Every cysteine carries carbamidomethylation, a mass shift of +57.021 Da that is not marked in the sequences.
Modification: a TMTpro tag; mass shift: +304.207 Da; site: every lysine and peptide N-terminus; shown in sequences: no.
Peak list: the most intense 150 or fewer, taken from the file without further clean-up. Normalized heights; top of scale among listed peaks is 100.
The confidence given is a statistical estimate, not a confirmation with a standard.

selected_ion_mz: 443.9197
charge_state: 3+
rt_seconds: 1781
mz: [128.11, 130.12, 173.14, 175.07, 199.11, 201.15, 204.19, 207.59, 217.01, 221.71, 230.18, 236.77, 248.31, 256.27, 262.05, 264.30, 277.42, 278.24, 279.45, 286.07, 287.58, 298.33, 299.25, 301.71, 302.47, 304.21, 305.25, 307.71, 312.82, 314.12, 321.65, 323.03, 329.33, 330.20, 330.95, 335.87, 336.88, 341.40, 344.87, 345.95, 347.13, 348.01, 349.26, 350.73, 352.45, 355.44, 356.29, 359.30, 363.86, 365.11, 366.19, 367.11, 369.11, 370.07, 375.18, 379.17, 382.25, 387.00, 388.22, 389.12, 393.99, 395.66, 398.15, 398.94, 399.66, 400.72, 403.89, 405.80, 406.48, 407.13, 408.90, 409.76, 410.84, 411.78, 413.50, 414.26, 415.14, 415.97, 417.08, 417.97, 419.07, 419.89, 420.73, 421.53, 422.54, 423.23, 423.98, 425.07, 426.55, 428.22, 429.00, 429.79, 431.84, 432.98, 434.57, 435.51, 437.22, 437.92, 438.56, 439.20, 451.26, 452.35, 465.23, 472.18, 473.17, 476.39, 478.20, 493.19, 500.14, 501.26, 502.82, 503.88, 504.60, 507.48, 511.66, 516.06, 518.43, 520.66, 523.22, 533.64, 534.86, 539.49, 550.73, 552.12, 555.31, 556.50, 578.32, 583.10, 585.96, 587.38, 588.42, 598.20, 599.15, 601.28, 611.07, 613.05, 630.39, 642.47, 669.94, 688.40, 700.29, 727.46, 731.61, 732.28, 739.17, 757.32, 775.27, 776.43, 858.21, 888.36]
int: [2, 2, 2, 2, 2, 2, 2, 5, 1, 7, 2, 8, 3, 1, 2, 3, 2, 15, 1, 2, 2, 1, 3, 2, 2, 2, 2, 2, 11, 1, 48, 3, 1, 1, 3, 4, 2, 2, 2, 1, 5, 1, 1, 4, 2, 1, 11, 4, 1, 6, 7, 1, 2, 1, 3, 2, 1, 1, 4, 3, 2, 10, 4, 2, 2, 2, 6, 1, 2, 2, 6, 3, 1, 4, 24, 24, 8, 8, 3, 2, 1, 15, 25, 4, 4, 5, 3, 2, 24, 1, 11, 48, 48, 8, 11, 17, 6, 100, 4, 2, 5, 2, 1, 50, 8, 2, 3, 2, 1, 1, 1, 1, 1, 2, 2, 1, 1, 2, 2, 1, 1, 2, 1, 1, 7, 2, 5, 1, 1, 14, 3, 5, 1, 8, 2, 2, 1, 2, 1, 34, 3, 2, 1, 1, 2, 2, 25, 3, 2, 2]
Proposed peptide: HLSSEPLSR [almost certain]
Formula: C51[13C]7H97N15[15N]2O18; Theoretical neutral mass: 1328.7373 Da; Mass error: -0.0 ppm; Explained intensity: 45%; Bonds covered: 5 of 8; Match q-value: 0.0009; Protein: NADH-ubiquinone oxidoreductase chain 4 (MT-ND4, P03905); Location: 83-91; Organism: Homo sapiens; Precursor neutral mass: 1328.737 Da; Stretches of unproven order: H1-L2, L7-R9
Fragment matches: 236.77 [y4++] | 278.24 [b2++] | 312.82 [b3-H2O++] | 321.65 [b3++] | 356.29 [b4-H2O++] | 375.18 [y3+] | 388.22 [y7++] | 420.73 [b5-H2O++] | 429.79 [b5++] | 437.92 [precursor-H2O+++] | 472.18 [y4+] | 473.17 [y4+ 13C] | 555.31 [b2+] | 556.50 [b2+ 13C] | 601.28 [y5+] | 688.40 [y6+] | 775.27 [y7+] | 776.43 [y7+ 13C]

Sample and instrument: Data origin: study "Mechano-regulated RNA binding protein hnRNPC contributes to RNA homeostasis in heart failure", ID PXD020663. Sample source (organism): Homo sapiens. Proteins were subjected to digestion with trypsin. Measured on Orbitrap Fusion Lumos (CID). Expect fragment mass errors of up to 0.5 m/z.